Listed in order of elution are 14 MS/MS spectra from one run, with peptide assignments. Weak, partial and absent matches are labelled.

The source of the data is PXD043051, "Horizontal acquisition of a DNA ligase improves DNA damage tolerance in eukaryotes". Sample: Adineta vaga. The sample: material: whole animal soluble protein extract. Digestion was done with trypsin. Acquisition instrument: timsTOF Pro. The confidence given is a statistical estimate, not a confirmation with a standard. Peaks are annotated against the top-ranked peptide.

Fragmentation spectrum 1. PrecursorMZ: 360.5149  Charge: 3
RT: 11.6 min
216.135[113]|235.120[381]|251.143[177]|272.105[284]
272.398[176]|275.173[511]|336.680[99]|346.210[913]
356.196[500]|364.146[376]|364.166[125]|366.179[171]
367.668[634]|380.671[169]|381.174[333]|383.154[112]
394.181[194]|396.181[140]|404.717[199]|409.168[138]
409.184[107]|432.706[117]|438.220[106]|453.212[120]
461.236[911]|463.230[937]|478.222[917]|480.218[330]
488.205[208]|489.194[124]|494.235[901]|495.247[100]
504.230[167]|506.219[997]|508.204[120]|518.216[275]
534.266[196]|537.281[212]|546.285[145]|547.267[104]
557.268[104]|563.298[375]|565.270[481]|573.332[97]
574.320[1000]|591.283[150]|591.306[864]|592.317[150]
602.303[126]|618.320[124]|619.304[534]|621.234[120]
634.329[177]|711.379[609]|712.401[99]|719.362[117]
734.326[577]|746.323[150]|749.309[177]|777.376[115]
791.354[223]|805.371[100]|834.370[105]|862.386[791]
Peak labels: 478.222 y4; 591.306 y5; 381.174 y7-17^2+i; 488.205 b5; 380.671 y7-17^2; 777.376 y7
Ranked matches:
1. FGPADLDTSR via the M+1 peak (confidence 0.30)
2. another sequence or form (confidence 0.70)
Neutral mass: 1078.523 Da (M+1 peak)

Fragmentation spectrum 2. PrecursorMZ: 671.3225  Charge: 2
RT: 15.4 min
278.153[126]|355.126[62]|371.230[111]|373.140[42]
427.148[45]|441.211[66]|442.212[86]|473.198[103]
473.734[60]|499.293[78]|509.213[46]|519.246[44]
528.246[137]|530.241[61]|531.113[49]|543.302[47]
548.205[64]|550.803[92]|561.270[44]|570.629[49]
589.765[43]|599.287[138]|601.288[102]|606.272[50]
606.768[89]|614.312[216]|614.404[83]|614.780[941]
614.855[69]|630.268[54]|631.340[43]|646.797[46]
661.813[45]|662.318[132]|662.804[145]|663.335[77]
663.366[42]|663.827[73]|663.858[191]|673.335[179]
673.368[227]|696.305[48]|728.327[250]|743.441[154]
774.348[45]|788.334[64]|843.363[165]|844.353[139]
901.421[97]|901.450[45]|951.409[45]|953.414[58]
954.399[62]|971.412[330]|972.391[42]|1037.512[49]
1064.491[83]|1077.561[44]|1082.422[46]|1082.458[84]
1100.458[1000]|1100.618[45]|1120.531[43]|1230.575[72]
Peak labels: 1100.458 y9; 971.412 y8; 728.327 y6; 614.312 b5; 843.363 y7; 662.804 p-17^2; 599.287 y5; 528.246 y4; 662.318 p-18^2; 278.153 y2; 371.230 b3; 901.421 b8; 442.212 b8-18^2; 1082.458 y9-18; 1064.491 b9; 499.293 b4; 441.211 y3; 954.399 y8-17; 953.414 y8-18; 589.765 b10-17^2
Ranked matches:
1. VK(me)EQDEASYMK (confidence 0.65)
2. another sequence or form (confidence 0.35)
Neutral mass: 1340.630 Da

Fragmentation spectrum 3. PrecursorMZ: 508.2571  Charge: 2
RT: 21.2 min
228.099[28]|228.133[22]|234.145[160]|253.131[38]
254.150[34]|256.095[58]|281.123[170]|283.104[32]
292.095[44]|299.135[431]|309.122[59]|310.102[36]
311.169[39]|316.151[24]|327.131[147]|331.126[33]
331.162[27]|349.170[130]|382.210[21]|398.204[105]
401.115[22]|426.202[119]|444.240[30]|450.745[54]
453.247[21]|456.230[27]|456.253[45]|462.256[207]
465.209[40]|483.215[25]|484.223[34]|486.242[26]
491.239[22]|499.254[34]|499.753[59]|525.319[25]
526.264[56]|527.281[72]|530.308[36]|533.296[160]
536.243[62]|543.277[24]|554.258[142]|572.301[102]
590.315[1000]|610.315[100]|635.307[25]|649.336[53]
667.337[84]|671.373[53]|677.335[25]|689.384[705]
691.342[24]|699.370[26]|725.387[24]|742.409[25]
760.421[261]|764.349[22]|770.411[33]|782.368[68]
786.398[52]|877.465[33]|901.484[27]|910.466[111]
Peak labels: 590.315 y6; 689.384 y7; 299.135 a4; 760.421 y8; 462.256 y4; 234.145 y2; 533.296 y5; 327.131 b4; 554.258 b7; 349.170 y3; 426.202 b5; 398.204 a5; 572.301 y6-18; 667.337 b8; 782.368 b9; 536.243 b7-18; 309.122 b4-18; 256.095 b3; 526.264 a7; 450.745 y10^2; 649.336 b8-18; 671.373 y7-18; 465.209 b6-18; 311.169 internal GT(-h2o)AV; 499.254 p-18^2; 254.150 internal T(-h2o)AV; 444.240 y4-18; 228.099 a3; 331.162 y3-18; 483.215 b6; 742.409 y8-18; 316.151 internal IDS; 764.349 b9-18; 228.133 internal AVG
Ranked matches:
1. DGT(-h2o)AVGAIDSK (confidence 0.70)
2. D(-h2o)GTAVGAIDSK (confidence 0.15)
The doubt is over which residue is modified.
Neutral mass: 1014.500 Da

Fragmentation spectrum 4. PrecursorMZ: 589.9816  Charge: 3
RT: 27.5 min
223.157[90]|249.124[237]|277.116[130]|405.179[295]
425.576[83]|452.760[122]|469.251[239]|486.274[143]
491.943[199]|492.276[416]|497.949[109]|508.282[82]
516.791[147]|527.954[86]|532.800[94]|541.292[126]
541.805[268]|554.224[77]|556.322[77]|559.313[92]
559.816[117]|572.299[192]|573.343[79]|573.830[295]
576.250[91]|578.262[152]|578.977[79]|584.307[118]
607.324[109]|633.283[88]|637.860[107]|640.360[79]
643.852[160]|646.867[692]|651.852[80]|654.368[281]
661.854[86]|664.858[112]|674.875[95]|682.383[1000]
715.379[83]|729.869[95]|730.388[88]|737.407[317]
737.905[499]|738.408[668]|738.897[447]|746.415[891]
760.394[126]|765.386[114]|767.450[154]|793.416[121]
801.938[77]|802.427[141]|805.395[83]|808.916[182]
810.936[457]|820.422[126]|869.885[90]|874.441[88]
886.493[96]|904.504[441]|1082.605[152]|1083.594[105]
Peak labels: 682.383 y11^2; 746.415 y12^2; 646.867 y10^2; 738.408 y12-17^2+i; 737.905 y12-17^2; 810.936 y13^2; 904.504 y7; 405.179 b3; 654.368 y5; 469.251 y4; 249.124 a2; 767.450 y6; 516.791 y8^2; 802.427 y13-17^2; 277.116 b2; 452.760 y7^2; 584.307 p-17^3; 508.282 y8-17^2; 801.938 y13-18^2
Ranked matches:
1. FEQAFLQHLK(cam)GQHK (confidence 0.75)
2. another sequence or form (confidence 0.25)
Neutral mass: 1766.923 Da

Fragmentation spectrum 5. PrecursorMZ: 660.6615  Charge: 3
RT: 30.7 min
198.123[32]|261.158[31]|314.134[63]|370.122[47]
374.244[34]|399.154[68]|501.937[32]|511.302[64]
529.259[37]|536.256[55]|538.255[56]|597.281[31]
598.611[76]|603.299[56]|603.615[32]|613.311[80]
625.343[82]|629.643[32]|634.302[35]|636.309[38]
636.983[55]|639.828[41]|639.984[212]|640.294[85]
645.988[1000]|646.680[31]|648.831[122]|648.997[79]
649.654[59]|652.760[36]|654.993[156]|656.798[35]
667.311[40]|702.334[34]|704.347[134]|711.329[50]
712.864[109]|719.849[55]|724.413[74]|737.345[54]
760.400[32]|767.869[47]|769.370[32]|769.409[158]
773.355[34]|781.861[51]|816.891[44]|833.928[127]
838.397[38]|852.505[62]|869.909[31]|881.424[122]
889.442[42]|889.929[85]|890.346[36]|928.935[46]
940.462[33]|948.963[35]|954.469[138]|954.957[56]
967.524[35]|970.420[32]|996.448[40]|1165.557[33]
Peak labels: 769.409 y13^2; 654.993 p-17^3; 704.347 y12-17^2; 833.928 y14^2; 648.831 y11^2; 712.864 y12^2; 625.343 y5; 613.311 y10^2; 724.413 y6; 511.302 y4; 314.134 b3; 852.505 y7; 538.255 b5-18; 737.345 b7-18; 889.442 y15^2; 639.828 y11-18^2; 967.524 y8; 374.244 y3; 760.400 y13-18^2; 261.158 y2
Ranked matches:
1. TTE(-h2o)ELQAEEDKVNHINK (confidence 0.50)
2. T(-h2o)TEELQAEEDKVNHINK (confidence 0.15)
3. T(-h2o)TEELQAEEDKVNHLNK (confidence 0.15)
4. TT(-h2o)EELQAEEDKVNHINK (confidence 0.05)
5. another sequence or form (confidence 0.15)
Neutral mass: 1978.963 Da

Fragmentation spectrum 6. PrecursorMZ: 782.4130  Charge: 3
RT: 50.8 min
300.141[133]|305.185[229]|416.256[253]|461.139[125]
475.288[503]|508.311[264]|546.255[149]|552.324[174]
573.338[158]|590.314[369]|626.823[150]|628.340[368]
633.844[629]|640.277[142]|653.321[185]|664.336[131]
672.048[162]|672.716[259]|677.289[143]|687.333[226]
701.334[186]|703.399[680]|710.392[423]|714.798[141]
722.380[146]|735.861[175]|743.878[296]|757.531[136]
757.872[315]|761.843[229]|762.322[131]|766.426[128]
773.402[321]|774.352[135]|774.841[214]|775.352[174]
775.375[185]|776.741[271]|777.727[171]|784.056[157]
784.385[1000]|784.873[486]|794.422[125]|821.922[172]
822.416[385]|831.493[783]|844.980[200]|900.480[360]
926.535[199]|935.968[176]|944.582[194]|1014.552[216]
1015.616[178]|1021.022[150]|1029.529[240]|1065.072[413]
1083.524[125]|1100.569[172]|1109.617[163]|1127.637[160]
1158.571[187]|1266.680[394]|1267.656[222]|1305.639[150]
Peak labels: nothing assigned
Ranked matches: no confident match
Neutral mass: 2344.217 Da

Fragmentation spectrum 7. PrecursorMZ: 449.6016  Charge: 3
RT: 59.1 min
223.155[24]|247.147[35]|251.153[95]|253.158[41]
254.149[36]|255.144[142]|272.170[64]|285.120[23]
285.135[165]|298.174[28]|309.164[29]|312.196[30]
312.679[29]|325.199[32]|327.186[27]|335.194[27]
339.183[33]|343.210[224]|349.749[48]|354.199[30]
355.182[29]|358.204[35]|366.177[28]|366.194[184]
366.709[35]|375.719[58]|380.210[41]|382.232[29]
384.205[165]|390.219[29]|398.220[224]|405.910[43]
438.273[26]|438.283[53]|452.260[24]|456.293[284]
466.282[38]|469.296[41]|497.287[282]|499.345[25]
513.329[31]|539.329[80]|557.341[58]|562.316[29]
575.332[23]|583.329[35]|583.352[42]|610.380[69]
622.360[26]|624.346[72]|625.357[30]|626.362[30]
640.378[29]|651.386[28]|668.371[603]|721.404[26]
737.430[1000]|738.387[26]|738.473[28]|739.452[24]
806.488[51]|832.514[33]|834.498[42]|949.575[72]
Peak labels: 737.430 y7; 456.293 y4; 497.287 b4; 343.210 y3; 398.220 b3; 285.135 internal HF; 384.205 internal HFV; 255.144 y2-17; 251.153 b2; 539.329 y5-18; 949.575 y9; 610.380 b5; 272.170 y2; 557.341 y5; 438.283 y4-18; 380.210 b3-18; 469.296 a4; 466.282 y9-18^2; 832.514 y8-18; 325.199 y3-18; 640.378 y6; 298.174 internal T(-h2o)TI; 622.360 y6-18; 223.155 a2
Ranked matches:
1. IHFVIPT(-h2o)TIAPR (confidence 0.70)
2. IHFVIPTT(-h2o)IAPR (confidence 0.20)
The doubt is over which residue is modified.
Neutral mass: 1345.783 Da

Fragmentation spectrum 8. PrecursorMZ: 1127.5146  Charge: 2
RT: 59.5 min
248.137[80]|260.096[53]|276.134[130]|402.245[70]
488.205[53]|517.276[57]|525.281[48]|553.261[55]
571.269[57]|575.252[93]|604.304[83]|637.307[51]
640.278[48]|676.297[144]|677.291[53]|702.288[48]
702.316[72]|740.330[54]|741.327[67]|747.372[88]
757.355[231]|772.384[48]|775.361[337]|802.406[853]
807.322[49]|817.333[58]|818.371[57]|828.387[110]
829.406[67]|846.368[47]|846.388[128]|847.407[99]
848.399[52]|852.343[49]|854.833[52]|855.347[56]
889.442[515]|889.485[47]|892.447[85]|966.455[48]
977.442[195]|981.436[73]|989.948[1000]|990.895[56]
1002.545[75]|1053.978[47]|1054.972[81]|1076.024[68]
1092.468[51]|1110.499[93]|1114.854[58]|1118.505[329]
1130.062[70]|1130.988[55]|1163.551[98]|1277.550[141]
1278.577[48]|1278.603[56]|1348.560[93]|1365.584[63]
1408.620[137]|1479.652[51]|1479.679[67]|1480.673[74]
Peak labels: 775.361 b7; 757.355 b7-18; 977.442 b9; 676.297 b6; 276.134 b2; 846.388 b8; 828.387 b8-18; 575.252 b5; 1348.560 b12-17; 747.372 a7; 248.137 a2; 1365.584 b12; 571.269 internal PDSTVA; 488.205 b4; 1092.468 b10
Ranked matches:
1. FQPDSTVAMDC(cam)LSPTSDQPR via the M+2 peak (confidence 0.60)
2. another sequence or form (confidence 0.40)
Neutral mass: 2253.015 Da (M+2 peak)

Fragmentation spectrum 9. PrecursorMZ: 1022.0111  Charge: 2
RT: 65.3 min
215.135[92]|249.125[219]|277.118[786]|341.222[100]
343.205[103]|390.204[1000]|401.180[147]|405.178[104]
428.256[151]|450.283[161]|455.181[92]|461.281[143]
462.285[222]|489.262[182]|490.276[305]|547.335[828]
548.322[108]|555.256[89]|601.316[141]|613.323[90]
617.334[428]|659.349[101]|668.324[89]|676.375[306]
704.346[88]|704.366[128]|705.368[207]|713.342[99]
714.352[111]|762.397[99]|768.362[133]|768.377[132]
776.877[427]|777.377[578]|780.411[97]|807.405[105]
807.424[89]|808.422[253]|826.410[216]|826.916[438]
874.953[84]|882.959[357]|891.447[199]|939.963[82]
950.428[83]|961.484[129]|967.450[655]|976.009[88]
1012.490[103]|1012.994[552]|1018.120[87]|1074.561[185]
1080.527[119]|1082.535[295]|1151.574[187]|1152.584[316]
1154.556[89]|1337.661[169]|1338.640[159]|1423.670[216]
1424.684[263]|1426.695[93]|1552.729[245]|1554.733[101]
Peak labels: 390.204 b3; 547.335 y4; 277.118 b2; 967.450 y7; 1012.994 p-17^2; 1152.584 y9+i; 676.375 y5; 808.422 y6+i; 249.125 a2; 1151.574 y9; 450.283 y3; 1080.527 y8; 1012.490 p-18^2; 659.349 y5-17; 807.424 y6; 950.428 y7-17
Ranked matches:
1. FELSQTGQAIC(cam)MEPFKR via the M+1 peak (confidence 0.85)
2. another sequence or form (confidence 0.15)
Molecular formula: C89H140N24O27S2
Monoisotopic mass: 2040.9761 Da
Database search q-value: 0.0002
Neutral mass: 2042.008 Da (M+1 peak)

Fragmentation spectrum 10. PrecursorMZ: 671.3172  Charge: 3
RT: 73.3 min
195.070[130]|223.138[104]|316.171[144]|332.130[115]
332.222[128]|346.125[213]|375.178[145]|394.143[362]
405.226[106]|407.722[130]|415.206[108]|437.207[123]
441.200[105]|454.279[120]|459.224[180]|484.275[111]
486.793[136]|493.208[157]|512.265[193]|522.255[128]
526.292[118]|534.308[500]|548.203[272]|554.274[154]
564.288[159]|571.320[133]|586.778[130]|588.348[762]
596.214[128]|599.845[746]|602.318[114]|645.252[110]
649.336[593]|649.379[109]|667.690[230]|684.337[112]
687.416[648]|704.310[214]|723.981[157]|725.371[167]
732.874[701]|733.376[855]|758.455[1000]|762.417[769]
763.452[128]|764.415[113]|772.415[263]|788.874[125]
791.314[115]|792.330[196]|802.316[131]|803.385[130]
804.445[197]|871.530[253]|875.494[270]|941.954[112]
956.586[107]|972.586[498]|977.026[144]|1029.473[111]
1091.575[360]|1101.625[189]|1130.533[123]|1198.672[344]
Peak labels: 733.376 y12^2+i; 762.417 y6; 732.874 y12^2; 649.336 y5; 534.308 y4; 1091.575 y9; 548.203 b5; 875.494 y7; 346.125 internal DTE; 792.330 b7; 316.171 y5-18^2; 788.874 y13-17^2; 684.337 y11^2; 645.252 b6
Ranked matches:
1. MADTEPFESELLDAMK(cam)K (confidence 0.65)
2. MADTEPFESELLDAMKK(cam) (confidence 0.05)
3. another sequence or form (confidence 0.30)
The doubt is over which residue is modified.
Neutral mass: 2010.930 Da

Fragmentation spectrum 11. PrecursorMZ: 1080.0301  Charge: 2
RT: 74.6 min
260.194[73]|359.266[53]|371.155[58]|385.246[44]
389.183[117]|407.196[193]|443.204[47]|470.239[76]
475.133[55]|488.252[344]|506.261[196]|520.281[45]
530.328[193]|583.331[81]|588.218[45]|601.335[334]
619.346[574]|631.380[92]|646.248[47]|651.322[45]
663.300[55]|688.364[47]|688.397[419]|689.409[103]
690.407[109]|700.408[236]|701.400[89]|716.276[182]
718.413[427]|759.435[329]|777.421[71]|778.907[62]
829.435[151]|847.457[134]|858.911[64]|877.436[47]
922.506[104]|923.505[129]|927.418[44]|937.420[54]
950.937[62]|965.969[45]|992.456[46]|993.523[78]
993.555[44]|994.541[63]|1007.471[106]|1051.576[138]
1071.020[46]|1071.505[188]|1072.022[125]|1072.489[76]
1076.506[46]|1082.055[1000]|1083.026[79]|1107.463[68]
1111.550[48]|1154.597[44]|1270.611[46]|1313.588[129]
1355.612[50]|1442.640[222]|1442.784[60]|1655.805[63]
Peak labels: 716.276 b6; 1051.576 y9; 260.194 y2; 1107.463 b9; 1442.784 y12; 1071.020 p-17^2; 588.218 b5
Ranked matches:
1. LDDDEQPFFPVTHEVELK via the M+1 peak (confidence 0.35)
2. another sequence or form (confidence 0.65)
Neutral mass: 2158.046 Da (M+1 peak)

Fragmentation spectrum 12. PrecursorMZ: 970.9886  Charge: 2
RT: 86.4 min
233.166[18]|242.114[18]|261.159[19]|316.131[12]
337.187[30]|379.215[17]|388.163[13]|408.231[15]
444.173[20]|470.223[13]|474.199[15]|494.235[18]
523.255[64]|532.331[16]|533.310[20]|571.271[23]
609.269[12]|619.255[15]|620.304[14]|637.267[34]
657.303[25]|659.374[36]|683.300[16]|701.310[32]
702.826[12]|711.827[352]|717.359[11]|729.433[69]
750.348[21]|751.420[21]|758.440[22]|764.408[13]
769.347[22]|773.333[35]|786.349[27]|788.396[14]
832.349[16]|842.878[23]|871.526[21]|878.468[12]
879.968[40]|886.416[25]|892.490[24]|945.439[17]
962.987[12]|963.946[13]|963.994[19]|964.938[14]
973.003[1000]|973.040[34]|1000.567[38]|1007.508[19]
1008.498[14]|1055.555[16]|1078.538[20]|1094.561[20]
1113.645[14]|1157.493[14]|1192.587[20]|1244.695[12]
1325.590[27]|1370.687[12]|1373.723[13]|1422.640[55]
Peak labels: 729.433 y6; 773.333 b7; 337.187 b3-18; 886.416 b8; 892.490 y7; 571.271 b5; 533.310 y4; 242.114 b2; 1055.555 y8; 470.223 b4; 1370.687 y11
Ranked matches:
1. (cam)-PSIDTSDIYYPVSWIK (confidence 0.40)
2. another sequence or form (confidence 0.60)
Neutral mass: 1939.963 Da

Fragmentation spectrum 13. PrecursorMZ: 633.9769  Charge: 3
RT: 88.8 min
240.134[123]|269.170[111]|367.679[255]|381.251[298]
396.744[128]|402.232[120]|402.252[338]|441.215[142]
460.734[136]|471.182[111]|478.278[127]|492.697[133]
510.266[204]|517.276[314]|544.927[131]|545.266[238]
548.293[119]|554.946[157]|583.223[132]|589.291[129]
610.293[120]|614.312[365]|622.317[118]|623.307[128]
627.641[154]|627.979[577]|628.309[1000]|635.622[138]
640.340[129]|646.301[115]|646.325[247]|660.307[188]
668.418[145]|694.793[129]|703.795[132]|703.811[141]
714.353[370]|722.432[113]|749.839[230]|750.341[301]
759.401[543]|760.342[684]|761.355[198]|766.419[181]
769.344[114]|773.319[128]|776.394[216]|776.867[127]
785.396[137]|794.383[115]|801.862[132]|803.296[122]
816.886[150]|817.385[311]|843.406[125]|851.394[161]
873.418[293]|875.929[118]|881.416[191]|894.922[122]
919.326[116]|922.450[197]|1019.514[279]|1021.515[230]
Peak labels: 628.309 p-17^3; 760.342 y12^2; 627.979 p-18^3; 759.401 y6; 402.252 y3; 517.276 y4; 381.251 b4; 873.418 y14^2; 1019.514 y8; 646.325 y5; 545.266 y13^3+i; 510.266 y8^2; 922.450 y7; 881.416 b8; 816.886 y13^2; 703.795 y11^2; 544.927 y13^3; 694.793 y11-18^2
Ranked matches:
1. GPILLSDFPYIEDVQR plus a calcium ion in place of two protons (+37.947 Da), site not determined (confidence 0.45)
2. GPLLLSDFPYIEDVQR with a calcium ion in place of two protons (+37.947 Da) (unlocalised) (confidence 0.45)
Mass alone cannot separate the I and L versions.
Neutral mass: 1898.909 Da

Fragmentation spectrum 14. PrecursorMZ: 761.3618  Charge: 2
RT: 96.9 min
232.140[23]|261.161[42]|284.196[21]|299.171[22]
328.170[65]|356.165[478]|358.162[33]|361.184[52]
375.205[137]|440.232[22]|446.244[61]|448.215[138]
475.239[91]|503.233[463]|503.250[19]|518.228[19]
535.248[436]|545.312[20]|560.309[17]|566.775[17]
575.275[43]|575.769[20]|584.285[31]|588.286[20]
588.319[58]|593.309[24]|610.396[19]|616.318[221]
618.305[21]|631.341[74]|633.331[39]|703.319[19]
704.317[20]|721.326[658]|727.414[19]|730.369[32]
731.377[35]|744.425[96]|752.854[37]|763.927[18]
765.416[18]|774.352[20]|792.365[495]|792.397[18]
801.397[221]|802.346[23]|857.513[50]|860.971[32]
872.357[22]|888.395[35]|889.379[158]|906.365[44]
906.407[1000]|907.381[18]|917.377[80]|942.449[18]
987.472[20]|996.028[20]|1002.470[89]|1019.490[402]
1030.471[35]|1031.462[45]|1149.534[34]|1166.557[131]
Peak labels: 906.407 y8; 721.326 y6; 792.365 y7; 356.165 b3; 503.233 b4; 535.248 y5; 1019.490 y9; 616.318 b5; 801.397 b7; 889.379 y8-17; 448.215 y4; 375.205 internal FIN; 1166.557 y10; 475.239 a4; 1002.470 y9-17; 328.170 a3; 446.244 internal FINA; 588.319 a5; 361.184 y3; 575.275 y10-17^2; 261.161 internal FI; 752.854 p-17^2; 888.395 y8-18; 1149.534 y10-17; 232.140 y2; 299.171 internal INA; 987.472 b8; 774.352 y7-18; 703.319 y6-18
Ranked matches:
1. C(pyrocam)LVFINAWSSEGR (confidence 0.70)
2. another sequence or form (confidence 0.30)
Neutral mass: 1520.709 Da